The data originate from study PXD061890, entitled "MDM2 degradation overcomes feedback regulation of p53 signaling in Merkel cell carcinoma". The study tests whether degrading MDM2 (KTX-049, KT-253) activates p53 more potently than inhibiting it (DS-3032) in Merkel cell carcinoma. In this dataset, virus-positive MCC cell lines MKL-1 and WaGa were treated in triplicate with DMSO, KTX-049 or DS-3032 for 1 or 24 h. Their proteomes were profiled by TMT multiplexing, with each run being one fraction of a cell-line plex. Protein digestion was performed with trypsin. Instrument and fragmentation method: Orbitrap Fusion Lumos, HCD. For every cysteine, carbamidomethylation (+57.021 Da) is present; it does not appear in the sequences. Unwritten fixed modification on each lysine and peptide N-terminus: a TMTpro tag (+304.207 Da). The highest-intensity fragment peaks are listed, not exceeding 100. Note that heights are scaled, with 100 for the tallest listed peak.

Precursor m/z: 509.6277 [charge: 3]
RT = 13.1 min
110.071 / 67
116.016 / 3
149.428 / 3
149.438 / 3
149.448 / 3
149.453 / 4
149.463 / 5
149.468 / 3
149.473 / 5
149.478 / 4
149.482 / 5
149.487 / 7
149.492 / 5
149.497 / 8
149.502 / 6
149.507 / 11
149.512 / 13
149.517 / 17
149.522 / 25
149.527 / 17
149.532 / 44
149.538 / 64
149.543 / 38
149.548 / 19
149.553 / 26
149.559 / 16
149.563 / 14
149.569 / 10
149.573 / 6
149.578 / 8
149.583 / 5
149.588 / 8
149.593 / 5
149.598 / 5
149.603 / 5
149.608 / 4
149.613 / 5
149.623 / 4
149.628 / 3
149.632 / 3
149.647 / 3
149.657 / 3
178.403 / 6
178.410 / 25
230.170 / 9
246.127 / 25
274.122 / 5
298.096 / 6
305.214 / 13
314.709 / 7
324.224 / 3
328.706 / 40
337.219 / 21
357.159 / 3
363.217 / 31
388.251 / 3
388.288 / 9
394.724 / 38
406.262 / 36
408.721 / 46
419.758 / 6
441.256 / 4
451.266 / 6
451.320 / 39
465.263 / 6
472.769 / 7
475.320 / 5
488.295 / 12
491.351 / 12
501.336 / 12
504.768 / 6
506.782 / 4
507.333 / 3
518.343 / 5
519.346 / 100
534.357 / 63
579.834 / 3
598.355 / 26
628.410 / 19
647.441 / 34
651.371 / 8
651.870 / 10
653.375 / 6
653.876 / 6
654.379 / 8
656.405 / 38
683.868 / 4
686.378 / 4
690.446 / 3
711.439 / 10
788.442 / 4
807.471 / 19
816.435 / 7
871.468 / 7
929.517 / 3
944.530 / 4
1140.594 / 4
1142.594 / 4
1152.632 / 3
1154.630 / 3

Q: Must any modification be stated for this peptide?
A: Yes. Reportable: oxidation on M6.

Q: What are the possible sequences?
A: TLHCLM[Oxidation]K
How sure: 0.99
Alternative assignments: none

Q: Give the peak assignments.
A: 519.346 (b2), 110.071 (Imm-H), 534.357 (y2-CH4SO), 408.721 (b4^2), 328.706 (b3^2), 451.320 (y1), 656.405 (b3), 406.262 (b1), 647.441 (y3-CH4SO), 598.355 (y2), 807.471 (y4-CH4SO), 628.410 (a3), 305.214 (cleaved tag), 491.351 (a2), 488.295 (parent-CH4SO^3), 501.336 (b2-H2O), 711.439 (y3), 871.468 (y4), 472.769 (y5-CH4SO^2), 816.435 (b4), 465.263 (b5^2), 504.768 (y5^2), 944.530 (y5-CH4SO), 788.442 (a4), 929.517 (b5)

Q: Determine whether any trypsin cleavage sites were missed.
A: Zero missed sites.